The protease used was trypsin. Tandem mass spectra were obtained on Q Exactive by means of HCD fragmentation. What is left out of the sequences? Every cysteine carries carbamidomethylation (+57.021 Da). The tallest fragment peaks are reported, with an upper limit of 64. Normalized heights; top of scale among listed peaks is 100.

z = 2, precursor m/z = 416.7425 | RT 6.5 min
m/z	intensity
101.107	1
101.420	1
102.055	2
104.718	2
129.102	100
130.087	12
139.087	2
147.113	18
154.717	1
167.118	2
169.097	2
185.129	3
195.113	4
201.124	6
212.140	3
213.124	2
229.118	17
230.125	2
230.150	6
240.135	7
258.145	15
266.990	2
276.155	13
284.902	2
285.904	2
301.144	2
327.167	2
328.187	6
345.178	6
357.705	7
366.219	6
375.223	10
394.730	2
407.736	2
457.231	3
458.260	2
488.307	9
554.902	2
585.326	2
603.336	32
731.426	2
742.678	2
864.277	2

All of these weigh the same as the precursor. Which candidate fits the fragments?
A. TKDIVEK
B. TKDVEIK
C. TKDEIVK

Selected: A, TKDIVEK.

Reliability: near certain
Matched peaks:
147.113,y1+
276.155,y2+
375.223,y3+
488.307,y4+
603.336,y5+
731.426,y6+
366.219,y6++
230.150,b2+
345.178,b3+
458.260,b4+
129.102,y1-H2O+
130.087,y1-NH3+
258.145,y2-H2O+
585.326,y5-H2O+
357.705,y6-NH3++
212.140,b2-H2O+
213.124,b2-NH3+
327.167,b3-H2O+
407.736,precursor-H2O++
201.124,int DI-CO
229.118,int DI
328.187,int DIV
457.231,int DIVE
101.107,imm K
102.055,imm E